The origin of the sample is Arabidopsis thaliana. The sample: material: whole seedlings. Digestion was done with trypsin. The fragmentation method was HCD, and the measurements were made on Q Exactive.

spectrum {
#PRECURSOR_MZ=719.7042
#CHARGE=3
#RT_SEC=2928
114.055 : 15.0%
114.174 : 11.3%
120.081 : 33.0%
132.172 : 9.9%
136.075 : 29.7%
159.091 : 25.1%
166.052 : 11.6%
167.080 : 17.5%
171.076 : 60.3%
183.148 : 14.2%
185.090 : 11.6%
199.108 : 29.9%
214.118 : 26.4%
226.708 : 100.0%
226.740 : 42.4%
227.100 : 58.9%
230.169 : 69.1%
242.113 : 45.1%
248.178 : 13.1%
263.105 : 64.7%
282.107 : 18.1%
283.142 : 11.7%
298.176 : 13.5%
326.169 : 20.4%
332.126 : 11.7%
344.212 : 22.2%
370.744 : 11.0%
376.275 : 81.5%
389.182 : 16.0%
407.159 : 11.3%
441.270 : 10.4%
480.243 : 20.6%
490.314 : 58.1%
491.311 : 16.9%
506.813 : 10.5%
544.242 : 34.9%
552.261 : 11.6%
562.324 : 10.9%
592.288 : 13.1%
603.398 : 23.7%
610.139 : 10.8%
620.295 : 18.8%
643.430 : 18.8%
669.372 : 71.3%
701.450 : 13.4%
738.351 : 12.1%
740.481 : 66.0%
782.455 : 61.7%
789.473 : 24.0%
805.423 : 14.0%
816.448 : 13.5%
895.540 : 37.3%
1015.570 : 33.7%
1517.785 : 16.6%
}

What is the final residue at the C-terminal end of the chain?
K (lysine).

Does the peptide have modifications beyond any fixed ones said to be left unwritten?
Reportable modification: yes; acetylation on the N-terminus and a TMT 6/10/11-plex tag on K17.

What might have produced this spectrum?
[+42.0106]-AGAYDPSLPEVPEWLNK[+229.1629]
P(correct): 99%
Runners-up: -

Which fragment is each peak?
376.275 is y1; 230.169 is tag ion; 171.076 is b2; 490.314 is y2; 242.113 is b3; 1015.570 is y6; 136.075 is Imm-Y; 214.118 is a3; 159.091 is Imm-W; 789.473 is y4; 603.398 is y3; 326.169 is internal PEV; 491.311 is y2 isotope; 114.055 is b1; 298.176 is internal PSL; 738.351 is internal PEVPEW; 552.261 is internal PEVPE; 407.159 is internal GAYD